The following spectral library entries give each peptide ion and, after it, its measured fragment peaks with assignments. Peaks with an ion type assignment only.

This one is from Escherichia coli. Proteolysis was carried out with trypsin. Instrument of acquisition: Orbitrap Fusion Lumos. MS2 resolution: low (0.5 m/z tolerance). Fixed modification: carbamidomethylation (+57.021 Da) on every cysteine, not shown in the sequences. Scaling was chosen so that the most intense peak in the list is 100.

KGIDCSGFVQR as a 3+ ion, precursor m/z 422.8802
120.13  100 = immonium F / 157.06  18 = y1-H2O /
158.09  19 = a2 or y1-NH3 / 169.12  17 = b2-NH3 /
175.08  85 = y1 / 186.12  25 = b2 /
299.21  26 = b3 / 303.18  43 = y2 /
402.25  73 = y3 / 414.29  34 = b4 /
549.23  28 = y4 / 574.22  15 = b5 /
606.30  31 = y5
Est. probability: 0.99

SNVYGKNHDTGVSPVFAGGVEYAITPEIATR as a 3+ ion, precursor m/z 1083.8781
157.00  21 = y1-H2O / 175.09  56 = y1 /
185.04  34 = b2-NH3 / 202.12  100 = b2 /
273.13  15 = a3 / 276.20  15 = y2 /
284.16  29 = b3-NH3 / 301.12  51 = b3 /
325.18  14 = b6++ / 347.30  15 = y3 /
451.13  15 = b8++ or y8++ / 460.24  48 = y4 /
508.16  14 = b9++ / 669.23  19 = y6-NH3 /
686.33  84 = y6 / 787.34  38 = y7 /
788.28  16 = y7 13C / 900.38  30 = b8 or y8 /
907.34  37 = b18-H2O++ or b18-NH3++ / 971.48  69 = y9 /
1015.43  15 = b9 / 1134.56  66 = y10 /
1263.59  43 = y11 / 1264.51  21 = y11 13C /
1419.76  17 = y13 / 1476.69  28 = y14 /
1547.68  15 = y15
Est. probability: 0.99

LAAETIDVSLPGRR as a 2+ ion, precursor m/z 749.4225
157.09  57 = a2 or y1-H2O / 175.18  79 = y1 /
185.04  100 = b2 / 256.19  35 = b3 /
385.23  15 = b4 / 392.79  55 = y7++ /
450.33  12 = y8++ / 468.25  55 = b5-H2O /
485.20  31 = y4 / 571.26  11 = a6 /
668.37  26 = y6-NH3 / 685.41  12 = y6 /
767.37  19 = y7-NH3 / 784.35  14 = y7 /
882.41  24 = b9-H2O or y8-NH3 / 899.46  12 = y8 /
995.47  14 = b10-H2O or y9-NH3
Est. probability: 0.99

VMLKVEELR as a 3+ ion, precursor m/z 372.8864
158.09  30 = y1-NH3 / 175.07  82 = y1 /
203.11  31 = a2 / 213.16  9 = b2-H2O /
288.20  64 = y2 / 387.22  12 = y6++ /
417.19  24 = y3 / 528.22  8 = y4-H2O /
546.23  42 = y4 / 547.22  12 = y4 13C /
645.33  100 = y5 / 646.23  31 = y5 13C /
773.37  41 = y6 / 774.42  17 = y6 13C
Est. probability: 0.99

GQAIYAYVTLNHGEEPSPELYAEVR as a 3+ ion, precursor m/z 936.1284
169.05  45 = b2-NH3 / 175.09  25 = y1 /
186.12  100 = b2 / 257.13  64 = b3 /
274.19  18 = y2 / 403.17  16 = y3 /
474.31  18 = y4 / 637.32  12 = y5 /
823.73  15 = b15++ / 872.36  18 = b16++ /
976.48  18 = y8 / 1160.57  43 = y10 /
1161.49  35 = y10 13C / 1475.62  36 = y13
Est. probability: 0.99